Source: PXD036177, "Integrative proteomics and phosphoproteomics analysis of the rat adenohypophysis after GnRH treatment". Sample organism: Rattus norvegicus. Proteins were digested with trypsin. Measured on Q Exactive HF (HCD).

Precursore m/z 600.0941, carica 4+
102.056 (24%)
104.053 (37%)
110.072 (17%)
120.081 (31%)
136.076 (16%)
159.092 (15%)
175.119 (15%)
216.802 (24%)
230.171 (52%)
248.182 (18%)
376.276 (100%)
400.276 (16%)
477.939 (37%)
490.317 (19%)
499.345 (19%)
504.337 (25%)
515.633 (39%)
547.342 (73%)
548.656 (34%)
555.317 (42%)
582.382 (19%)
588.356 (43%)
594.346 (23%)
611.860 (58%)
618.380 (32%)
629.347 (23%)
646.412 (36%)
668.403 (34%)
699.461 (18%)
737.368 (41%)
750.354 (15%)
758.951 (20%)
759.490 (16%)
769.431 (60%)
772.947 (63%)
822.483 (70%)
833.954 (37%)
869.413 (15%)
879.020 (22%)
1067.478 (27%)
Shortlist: {"[+229.1629]-TK[+229.1629]EYELLSDELNQK[+229.1629]": "high"}
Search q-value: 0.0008
Precursor neutral mass: 2396.347 Da
Stretches of unproven order: T1-E5, S8-D9
Peak identities:
102.056 (24%) <immonium E>
104.053 (37%) <?>
110.072 (17%) <?>
120.081 (31%) <?>
136.076 (16%) <immonium Y>
159.092 (15%) <?>
175.119 (15%) <?>
216.802 (24%) <?>
230.171 (52%) <intact tag>
248.182 (18%) <?>
376.276 (100%) <y1>
400.276 (16%) <?>
477.939 (37%) <?>
490.317 (19%) <?>
499.345 (19%) <?>
504.337 (25%) <y2>
515.633 (39%) <?>
547.342 (73%) <?>
548.656 (34%) <?>
555.317 (42%) <b5 2+>
582.382 (19%) <?>
588.356 (43%) <?>
594.346 (23%) <?>
611.860 (58%) <b6 2+>
618.380 (32%) <y3>
629.347 (23%) <?>
646.412 (36%) <?>
668.403 (34%) <b7 2+>
699.461 (18%) <?>
737.368 (41%) <?>
750.354 (15%) <?>
758.951 (20%) <?>
759.490 (16%) <?>
769.431 (60%) <b9 2+>
772.947 (63%) <?>
822.483 (70%) <?>
833.954 (37%) <b10 2+>
869.413 (15%) <?>
879.020 (22%) <?>
1067.478 (27%) <?>